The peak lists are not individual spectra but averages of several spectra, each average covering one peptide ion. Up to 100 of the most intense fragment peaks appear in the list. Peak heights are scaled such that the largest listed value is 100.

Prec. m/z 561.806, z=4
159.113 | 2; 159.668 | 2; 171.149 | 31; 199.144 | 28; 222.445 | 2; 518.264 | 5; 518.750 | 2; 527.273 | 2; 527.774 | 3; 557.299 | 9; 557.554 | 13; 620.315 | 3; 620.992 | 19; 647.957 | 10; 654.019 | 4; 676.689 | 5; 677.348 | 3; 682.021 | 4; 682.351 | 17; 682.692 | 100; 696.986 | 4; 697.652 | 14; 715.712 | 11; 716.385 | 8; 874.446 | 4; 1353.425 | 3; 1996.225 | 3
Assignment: VVSVLTVLHQDWLNGKEYK[+15.9949]
Confidence: 60%
Explained peaks:
* 682.692 = y(17)+++
* 171.149 = a(2)
* 199.144 = b(2)
* 557.554 = prec-NH3++++
* 715.712 = y(18)+++
* 557.299 = prec-H2O++++
* 518.264 = y(8)-H2O++
* 527.774 = y(8)++ 13C
* 527.273 = y(8)++
* 518.750 = y(8)-NH3++

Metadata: The method of fragmentation was HCD.